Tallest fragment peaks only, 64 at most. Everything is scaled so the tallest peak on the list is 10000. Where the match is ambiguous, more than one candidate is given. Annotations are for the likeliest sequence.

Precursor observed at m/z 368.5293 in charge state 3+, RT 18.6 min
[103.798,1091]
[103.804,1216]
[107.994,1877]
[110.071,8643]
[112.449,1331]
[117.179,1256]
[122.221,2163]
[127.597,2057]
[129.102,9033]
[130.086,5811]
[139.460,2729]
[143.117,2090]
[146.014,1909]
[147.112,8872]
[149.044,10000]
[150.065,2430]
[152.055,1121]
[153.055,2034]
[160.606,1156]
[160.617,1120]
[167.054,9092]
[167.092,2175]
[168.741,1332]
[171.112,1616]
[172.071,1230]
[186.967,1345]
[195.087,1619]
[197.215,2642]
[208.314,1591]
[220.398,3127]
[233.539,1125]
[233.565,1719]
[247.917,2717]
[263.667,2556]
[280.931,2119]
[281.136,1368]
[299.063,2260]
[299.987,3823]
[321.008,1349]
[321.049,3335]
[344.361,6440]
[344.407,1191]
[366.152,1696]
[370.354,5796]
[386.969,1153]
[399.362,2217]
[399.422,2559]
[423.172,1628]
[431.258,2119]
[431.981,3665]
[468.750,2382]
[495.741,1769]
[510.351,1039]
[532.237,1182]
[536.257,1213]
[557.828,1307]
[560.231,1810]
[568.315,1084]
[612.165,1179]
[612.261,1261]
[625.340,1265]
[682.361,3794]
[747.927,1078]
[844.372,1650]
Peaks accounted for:
- imm(H), 110.071
- y1-H2O, 129.102
- y1-NH3, 130.086
- a2, 143.117
- y1, 147.112
- b2, 171.112
- int(GGG), 172.071
- int(GGHN), 366.152
- y4, 431.258
- y11^2, 495.741
- b7, 536.257
- y5, 568.315
- y6, 625.340
- y7, 682.361
- b10, 844.372
Sequence: LGGGHGGHNGLK
Conf.: 0.99
Precursor error: +2.6 ppm | Bond coverage: 8 of 11 | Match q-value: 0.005 | Source protein: Peptidyl-tRNA hydrolase (pth, P0A7D3) | Neutral mass: 1102.566 Da

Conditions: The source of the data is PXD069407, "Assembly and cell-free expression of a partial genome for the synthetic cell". Experimental condition: material: cell-free expression reaction (PURE system); time: 16 h at 37 °C; extract: tryptic digest. Digestion: trypsin. What were the spectra measured on? Q Exactive.